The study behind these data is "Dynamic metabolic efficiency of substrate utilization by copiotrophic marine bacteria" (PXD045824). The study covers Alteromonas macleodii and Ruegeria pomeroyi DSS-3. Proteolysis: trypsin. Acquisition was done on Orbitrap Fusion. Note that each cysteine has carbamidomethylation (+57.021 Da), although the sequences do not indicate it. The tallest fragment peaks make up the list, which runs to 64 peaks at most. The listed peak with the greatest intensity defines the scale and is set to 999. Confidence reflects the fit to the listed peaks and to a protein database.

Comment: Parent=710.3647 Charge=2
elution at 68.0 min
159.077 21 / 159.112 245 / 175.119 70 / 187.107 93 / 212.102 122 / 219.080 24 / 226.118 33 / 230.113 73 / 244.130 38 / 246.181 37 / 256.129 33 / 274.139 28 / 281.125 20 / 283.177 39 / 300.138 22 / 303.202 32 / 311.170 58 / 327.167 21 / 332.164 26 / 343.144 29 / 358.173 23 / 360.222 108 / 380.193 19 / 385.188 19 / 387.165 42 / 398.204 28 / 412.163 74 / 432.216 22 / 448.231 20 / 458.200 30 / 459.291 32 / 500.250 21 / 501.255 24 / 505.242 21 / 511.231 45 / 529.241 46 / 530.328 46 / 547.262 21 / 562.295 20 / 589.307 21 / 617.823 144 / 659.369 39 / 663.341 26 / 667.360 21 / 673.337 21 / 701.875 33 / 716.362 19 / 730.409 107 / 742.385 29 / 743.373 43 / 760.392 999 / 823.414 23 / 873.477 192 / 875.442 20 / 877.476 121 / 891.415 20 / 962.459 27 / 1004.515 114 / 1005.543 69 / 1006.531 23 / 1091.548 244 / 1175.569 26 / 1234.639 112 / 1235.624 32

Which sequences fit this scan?
AASVSMIPTSTGAAR (almost certain)

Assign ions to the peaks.
159.08 (internal AS), 175.12 (y1), 212.10 (b3-18), 219.08 (internal SM), 230.11 (b3), 256.13 (internal SVS-18), 274.14 (internal SVS), 311.17 (b4-18), 332.16 (internal SMI), 398.20 (b5-18), 529.24 (b6-18), 562.30 (y6), 663.34 (y7), 742.39 (y8-18), 743.37 (y8-17), 760.39 (y8), 873.48 (y9), 1004.52 (y10), 1091.55 (y11)
Looks chimeric with: SVGGDKFAEAVGGVK, 2+, precursor 710.87. Ions: 187.11 (b2), 244.13 (b3), 246.18 (y2), 303.20 (y3), 360.22 (y4), 459.29 (y5), 530.33 (y6), 659.37 (y7), 730.41 (y8), 877.48 (y9), 891.42 (b9), 962.46 (b10), 1175.57 (b13), 1234.64 (y13)